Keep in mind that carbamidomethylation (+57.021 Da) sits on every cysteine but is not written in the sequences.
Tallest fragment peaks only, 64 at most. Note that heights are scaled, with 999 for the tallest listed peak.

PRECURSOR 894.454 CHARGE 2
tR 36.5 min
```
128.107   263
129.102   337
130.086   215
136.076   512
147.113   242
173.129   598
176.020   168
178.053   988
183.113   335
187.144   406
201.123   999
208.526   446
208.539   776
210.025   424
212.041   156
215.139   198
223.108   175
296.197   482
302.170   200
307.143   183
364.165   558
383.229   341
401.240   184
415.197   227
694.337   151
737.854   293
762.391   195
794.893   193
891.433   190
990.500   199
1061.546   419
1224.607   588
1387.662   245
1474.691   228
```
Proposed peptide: VTISYYAVERLEGCK (confident)
Mods: only the fixed ones; Formula: C79H126N20O25S; Theoretical neutral mass: 1786.8924 Da; Explained intensity: 68%; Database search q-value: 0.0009
Fragment annotation: 129.102 = y1-H2O | 130.086 = y1-NH3 | 136.076 = imm Y | 147.113 = y1 | 173.129 = a2 | 183.113 = b2-H2O | 187.144 = int TI-CO | 201.123 = b2 | 215.139 = int TI | 296.197 = b3-H2O | 302.170 = int TIS | 307.143 = y2 | 364.165 = y3 | 383.229 = b4-H2O | 401.240 = b4 | 694.337 = y11(2+) | 737.854 = y12(2+) | 762.391 = y6 | 891.433 = y7 | 990.500 = y8 | 1061.546 = y9 | 1224.607 = y10 | 1387.662 = y11 | 1474.691 = y12

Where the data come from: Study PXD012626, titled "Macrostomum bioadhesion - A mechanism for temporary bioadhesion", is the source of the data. In terms of species, the sample is from Macrostomum lignano. Experimental condition: strain: DV1; material: adhesive footprints. The protease used was trypsin. MS instrument: Q Exactive | fragmentation: HCD.